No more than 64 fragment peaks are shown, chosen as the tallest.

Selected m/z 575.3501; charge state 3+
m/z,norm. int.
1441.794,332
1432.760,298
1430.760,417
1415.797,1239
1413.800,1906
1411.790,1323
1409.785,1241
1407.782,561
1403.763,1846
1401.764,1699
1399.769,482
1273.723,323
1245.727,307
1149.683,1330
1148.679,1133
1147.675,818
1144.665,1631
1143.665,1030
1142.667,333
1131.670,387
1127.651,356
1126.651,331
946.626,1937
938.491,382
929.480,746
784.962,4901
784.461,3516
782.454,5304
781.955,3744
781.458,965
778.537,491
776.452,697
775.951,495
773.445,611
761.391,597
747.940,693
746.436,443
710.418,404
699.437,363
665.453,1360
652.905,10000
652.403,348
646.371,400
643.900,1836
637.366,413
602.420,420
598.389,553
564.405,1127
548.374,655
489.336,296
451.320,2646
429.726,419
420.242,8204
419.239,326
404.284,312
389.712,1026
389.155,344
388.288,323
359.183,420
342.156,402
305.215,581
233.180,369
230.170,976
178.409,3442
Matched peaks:
- y8^2, 652.905
- b1, 420.242
- y1, 451.320
- y6, 946.626
- y8-H2O^2, 643.900
- y3, 665.453
- y2, 564.405
- b3^2, 389.712
- b5-NH3, 929.480
- b3-NH3, 761.391
- cleaved tag, 305.215
- y4, 778.537
- b4-NH3^2, 429.726
- b8^2, 637.366
- b8, 1273.723
- a8, 1245.727
Suggested sequence: [+304.2071]-DW[+15.9949]RPAITIK[+304.2071] (medium)
Observed mass: 1723.028 Da

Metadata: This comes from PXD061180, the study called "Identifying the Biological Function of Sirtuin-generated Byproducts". Taxonomy: Homo sapiens. Conditions of this sample: strain: HCT116; material: cell lysate; extract: soluble fraction after 48-58 °C heat gradient; multiplexed treatments: water control, O-acetyl-ADP-ribose, ADP-ribose, nicotinamide, NAD, AMP (1 mM each). The peptides result from digestion with trypsin. Tandem mass spectra were obtained on Orbitrap Fusion Lumos by means of HCD fragmentation.